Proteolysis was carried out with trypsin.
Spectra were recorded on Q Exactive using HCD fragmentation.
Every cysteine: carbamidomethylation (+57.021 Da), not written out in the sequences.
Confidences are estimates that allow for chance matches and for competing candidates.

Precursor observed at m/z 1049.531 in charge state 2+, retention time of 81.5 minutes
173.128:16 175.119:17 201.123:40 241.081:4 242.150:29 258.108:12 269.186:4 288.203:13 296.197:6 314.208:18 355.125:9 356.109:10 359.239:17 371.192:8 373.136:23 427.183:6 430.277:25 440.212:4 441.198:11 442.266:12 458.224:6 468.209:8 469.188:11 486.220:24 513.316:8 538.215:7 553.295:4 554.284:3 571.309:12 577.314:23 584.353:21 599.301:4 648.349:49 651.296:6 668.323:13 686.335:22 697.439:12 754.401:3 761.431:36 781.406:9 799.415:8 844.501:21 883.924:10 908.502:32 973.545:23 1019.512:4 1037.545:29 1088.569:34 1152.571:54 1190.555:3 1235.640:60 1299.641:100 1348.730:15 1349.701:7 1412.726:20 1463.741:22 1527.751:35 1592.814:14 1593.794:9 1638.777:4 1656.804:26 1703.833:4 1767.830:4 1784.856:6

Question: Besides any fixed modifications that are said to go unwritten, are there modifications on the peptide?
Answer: Yes, the peptide carries oxidation on M14.

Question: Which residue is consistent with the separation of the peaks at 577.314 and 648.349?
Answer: The spacing of 71.035 matches alanine (A), whose residue mass is 71.037.

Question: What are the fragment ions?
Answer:
175.119	y1+
288.203	y2+
359.239	y3+
430.277	y4+
577.314	y5+
648.349	y6+
761.431	y7+
908.502	y8+
1037.545	y9+
1152.571	y10+
1299.641	y11+
1412.726	y12+
1527.751	y13+
1656.804	y14+
1784.856	y15+
201.123	b2+
314.208	b3+
442.266	b4+
571.309	b5+
686.335	b6+
799.415	b7+
1190.555	b10+
513.316	y5-CH4SO+
584.353	y6-CH4SO+
697.439	y7-CH4SO+
844.501	y8-CH4SO+
973.545	y9-CH4SO+
1088.569	y10-CH4SO+
1235.640	y11-CH4SO+
1348.730	y12-CH4SO+
1638.777	y14-H2O+
1767.830	y15-NH3+
883.924	y15-H2O++
296.197	b3-H2O+
553.295	b5-H2O+
554.284	b5-NH3+
668.323	b6-H2O+
781.406	b7-H2O+
173.128	a2+
242.150	internal IQ
258.108	internal QE
355.125	internal QED-H2O
371.192	internal IQE
373.136	internal QED
486.220	internal IQED

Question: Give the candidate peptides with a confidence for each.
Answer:
  SLIQEDIFDEFLAM(+15.99)AAIR - almost certain

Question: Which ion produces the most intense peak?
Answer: That peak, m/z 1299.641, is y11+: the last 11 residues (FDEFLAMAAIR), charge 1+.

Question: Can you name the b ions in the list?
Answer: b2, b3, b4, b5, b6, b7 and b10.

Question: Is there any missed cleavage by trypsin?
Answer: None were missed.